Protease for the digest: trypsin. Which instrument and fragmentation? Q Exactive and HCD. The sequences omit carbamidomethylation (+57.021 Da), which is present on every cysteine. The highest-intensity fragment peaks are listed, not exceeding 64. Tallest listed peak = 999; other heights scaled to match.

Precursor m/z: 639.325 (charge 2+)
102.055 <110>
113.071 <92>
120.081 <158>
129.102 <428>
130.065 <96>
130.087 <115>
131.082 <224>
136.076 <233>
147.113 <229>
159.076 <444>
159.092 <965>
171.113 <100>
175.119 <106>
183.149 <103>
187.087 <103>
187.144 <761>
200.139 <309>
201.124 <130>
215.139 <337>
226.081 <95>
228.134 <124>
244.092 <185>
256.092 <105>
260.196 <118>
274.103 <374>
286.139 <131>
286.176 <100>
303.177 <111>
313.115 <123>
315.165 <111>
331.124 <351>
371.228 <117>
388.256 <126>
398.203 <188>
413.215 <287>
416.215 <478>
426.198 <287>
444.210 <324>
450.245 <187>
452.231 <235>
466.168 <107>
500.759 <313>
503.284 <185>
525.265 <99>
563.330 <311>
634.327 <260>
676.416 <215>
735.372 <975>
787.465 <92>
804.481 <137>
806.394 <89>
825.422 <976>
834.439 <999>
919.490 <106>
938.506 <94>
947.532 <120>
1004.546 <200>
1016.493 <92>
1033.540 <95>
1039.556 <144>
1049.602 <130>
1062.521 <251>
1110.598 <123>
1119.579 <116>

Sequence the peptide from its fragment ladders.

The precursor m/z of 639.325 at charge 2+ translates to a neutral mass of 1276.635 Da.

y ions read from the C-terminal end; the starting point is water plus a proton (19.018):
y1 147.113: +128.095 = K
y2 260.196: +113.083 = L/I
y3 388.256: +128.060 = Q
y4 503.284: +115.028 = D
y5 634.327: +131.043 = M
y6 735.372: +101.045 = T
y7 834.439: +99.067 = V
y8 947.532: +113.093 = L/I
y9 1004.546: +57.014 = G
y10 1119.579: +115.033 = D
Last y -> MH+ (whole peptide): 158.06 = possibly A + S, or G + T

Start at 1.007 (a proton) and follow the b series from the N-terminus:
b2 159.076: +158.069 = possibly A + S, or G + T
b3 274.103: +115.027 = D
b4 331.124: +57.021 = G
b5 444.210: +113.086 = L/I

These singly charged ions give only part of the sequence: <158.069>DGLVTMDQLK. I and L are not distinguished.

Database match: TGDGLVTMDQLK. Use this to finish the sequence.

158.069 = TG (calculated 158.069)
The whole peptide comes to 1276.633 Da, against 1276.635 measured.

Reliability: firm
Interpreted peaks: y7+ at 834.44; y6+ at 735.37; a5+ at 416.22; b2+ at 159.08; y1-H2O+ at 129.10; b3+ at 274.10; b4+ at 331.12; b5+ at 444.21; b5-H2O+ at 426.20; y5+ at 634.33; y1+ at 147.11; a2+ at 131.08; y9+ at 1004.55; y4+ at 503.28; DGL internal at 286.14; y3+ at 388.26; b4-H2O+ at 313.12; y8+ at 947.53; y2+ at 260.20; y3-NH3+ at 371.23; y10+ at 1119.58; y1-NH3+ at 130.09; b3-H2O+ at 256.09; b6-H2O+ at 525.27
Likely interfering peptide: GTWSDAGMATIPSHDITR [z=3] - y1+ at 175.12; y7+ at 825.42; y8+ at 938.51; y9+ at 1039.56; y10+ at 1110.60